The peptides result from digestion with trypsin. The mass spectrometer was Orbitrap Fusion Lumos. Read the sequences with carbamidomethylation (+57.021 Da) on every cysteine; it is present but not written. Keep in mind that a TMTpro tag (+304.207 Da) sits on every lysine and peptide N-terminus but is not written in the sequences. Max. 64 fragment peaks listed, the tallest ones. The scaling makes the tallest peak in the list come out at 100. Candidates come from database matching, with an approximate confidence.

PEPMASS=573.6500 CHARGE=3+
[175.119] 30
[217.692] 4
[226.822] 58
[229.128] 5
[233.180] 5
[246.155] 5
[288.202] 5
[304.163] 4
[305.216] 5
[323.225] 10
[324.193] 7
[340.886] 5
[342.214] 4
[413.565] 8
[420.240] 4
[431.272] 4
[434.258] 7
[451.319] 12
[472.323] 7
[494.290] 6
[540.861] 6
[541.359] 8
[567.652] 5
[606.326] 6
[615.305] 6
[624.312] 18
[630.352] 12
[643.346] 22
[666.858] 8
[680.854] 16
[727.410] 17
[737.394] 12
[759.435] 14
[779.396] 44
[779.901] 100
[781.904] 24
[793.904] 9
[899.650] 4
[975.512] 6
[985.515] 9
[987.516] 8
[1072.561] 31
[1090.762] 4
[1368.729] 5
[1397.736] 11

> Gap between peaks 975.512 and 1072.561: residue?
Measured gap 97.049 versus residue mass 97.053: a match to proline (P).

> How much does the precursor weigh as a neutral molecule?
Applying (m/z − 1.00728) × 3 yields 1717.928 Da.

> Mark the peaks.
{"175.119": "y1 +R", "246.155": "y2 +A", "472.323": "y4 +LI", "759.435": "y7 +GET", "975.512": "y9 +SE", "1072.561": "y10 +P", "643.346": "y12++ +GR", "434.258": "b1 +E", "324.193": "b3++ +GR", "624.312": "b9++", "680.854": "b10++ +L", "737.394": "b11++ +I", "229.128": "y2-NH3", "342.214": "y3-NH3", "606.326": "y11-NH3++", "630.352": "b3-NH3", "727.410": "b4-NH3", "615.305": "b9-H2O++", "305.216": "whole tag"}

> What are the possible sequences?
EGRPSEGETLIAR (99%)

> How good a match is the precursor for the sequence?
Calc. m/z 573.6501, error -0.1 ppm.

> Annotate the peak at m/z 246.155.
The peak at m/z 246.155 is y2: the last 2 residues (AR), charge 1+.